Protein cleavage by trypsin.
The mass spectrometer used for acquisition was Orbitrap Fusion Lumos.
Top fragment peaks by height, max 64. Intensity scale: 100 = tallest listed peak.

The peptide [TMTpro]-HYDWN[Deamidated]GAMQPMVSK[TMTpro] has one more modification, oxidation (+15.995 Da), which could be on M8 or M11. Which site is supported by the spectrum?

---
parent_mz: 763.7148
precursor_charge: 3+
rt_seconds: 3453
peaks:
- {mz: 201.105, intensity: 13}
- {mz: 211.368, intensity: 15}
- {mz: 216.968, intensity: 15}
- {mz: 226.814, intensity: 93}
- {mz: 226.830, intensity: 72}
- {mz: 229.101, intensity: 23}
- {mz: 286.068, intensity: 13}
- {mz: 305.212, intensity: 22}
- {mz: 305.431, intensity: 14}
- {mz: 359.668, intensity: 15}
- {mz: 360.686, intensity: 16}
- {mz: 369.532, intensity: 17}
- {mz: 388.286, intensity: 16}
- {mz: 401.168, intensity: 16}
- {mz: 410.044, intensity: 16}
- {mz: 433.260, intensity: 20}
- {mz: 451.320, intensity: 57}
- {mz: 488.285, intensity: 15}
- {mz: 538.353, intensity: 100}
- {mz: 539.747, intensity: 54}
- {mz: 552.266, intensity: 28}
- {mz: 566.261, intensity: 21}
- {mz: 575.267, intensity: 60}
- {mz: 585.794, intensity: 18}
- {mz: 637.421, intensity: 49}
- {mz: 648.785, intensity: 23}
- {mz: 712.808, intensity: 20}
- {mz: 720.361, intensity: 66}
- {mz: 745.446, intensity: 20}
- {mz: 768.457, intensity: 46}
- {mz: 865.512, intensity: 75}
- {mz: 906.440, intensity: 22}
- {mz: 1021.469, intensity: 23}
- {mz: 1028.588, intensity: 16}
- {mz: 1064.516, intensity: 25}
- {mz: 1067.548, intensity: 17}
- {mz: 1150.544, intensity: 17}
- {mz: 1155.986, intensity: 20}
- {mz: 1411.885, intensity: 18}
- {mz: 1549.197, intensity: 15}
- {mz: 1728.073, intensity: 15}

With the modification at M8, the peptide reads [TMTpro]-HYDWN[Deamidated]GAM[Oxidation]QPMVSK[TMTpro]. Judged by b8(2+) at 648.785, y4 at 768.457 and y5 at 865.512, the fit is to M8 and not to M11.

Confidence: confident, 99%
Identified fragments: int PM-28 201.11, int PM 229.10, tag ion 305.21, b3(2+) 360.69, y5(2+) 433.26, y1 451.32, y6-18(2+) 488.29, y2 538.35, b6(2+) 539.75, b7-18(2+) 566.26, b7(2+) 575.27, y3 637.42, b8(2+) 648.79, b9(2+) 712.81, b3 720.36, y4 768.46, y5 865.51, b4 906.44, b5 1021.47